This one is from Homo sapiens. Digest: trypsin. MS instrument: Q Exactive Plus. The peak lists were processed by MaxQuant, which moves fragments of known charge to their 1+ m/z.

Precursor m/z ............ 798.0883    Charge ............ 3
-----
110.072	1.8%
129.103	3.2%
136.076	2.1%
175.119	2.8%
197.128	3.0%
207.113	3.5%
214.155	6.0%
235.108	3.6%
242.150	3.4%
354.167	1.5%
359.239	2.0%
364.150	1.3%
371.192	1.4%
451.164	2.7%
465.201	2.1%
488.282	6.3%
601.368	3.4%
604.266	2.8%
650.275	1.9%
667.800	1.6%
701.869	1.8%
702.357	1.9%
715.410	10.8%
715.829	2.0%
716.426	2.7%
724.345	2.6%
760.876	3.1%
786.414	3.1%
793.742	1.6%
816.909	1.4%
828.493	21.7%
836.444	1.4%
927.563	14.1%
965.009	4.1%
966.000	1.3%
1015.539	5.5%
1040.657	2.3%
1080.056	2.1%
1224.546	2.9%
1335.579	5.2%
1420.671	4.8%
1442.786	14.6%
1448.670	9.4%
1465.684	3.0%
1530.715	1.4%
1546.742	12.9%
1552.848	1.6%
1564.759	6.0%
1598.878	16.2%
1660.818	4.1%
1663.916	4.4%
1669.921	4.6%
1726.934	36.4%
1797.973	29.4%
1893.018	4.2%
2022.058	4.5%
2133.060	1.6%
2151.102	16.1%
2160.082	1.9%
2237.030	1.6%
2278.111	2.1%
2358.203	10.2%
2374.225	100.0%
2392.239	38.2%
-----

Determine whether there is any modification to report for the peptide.
No modifications to list.

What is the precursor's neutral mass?
2391.243 Da, where the mass equals 3 times (m/z − 1.00728).

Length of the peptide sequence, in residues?
Length: 20 residues.

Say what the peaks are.
m/z 175.119: y1
m/z 359.239: y3
m/z 488.282: y4
m/z 601.368: y5
m/z 715.410: y6
m/z 828.493: y7
m/z 927.563: y8
m/z 1663.916: y14
m/z 1893.018: y16
m/z 2022.058: y17
m/z 2151.102: y18
m/z 242.150: b2
m/z 371.192: b3
m/z 1224.546: b10
m/z 1465.684: b12
m/z 1564.759: b13
m/z 354.167: b3-NH3
m/z 604.266: b10-NH3²⁺
m/z 1335.579: b11-NH3
m/z 667.800: b11-H2O²⁺
m/z 1448.670: b12-NH3
m/z 724.345: b12-H2O²⁺
m/z 1546.742: b13-H2O
m/z 1660.818: b14-NH3
m/z 214.155: a2
m/z 2392.239: p
m/z 110.072: immonium H

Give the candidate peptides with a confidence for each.
QLEETQHDKDQLVLNIEALR
Chance of being right: 0.99

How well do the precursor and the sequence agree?
Compared with the calculated m/z (798.0871), the error amounts to +1.5 ppm.

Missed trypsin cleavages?
1 left uncut: after K9.

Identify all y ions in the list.
y1, y3, y4, y5, y6, y7, y8, y14, y16, y17 and y18.

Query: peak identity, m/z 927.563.
The peak at m/z 927.563 belongs to y8, i.e. the last 8 residues (VLNIEALR), charge 1+.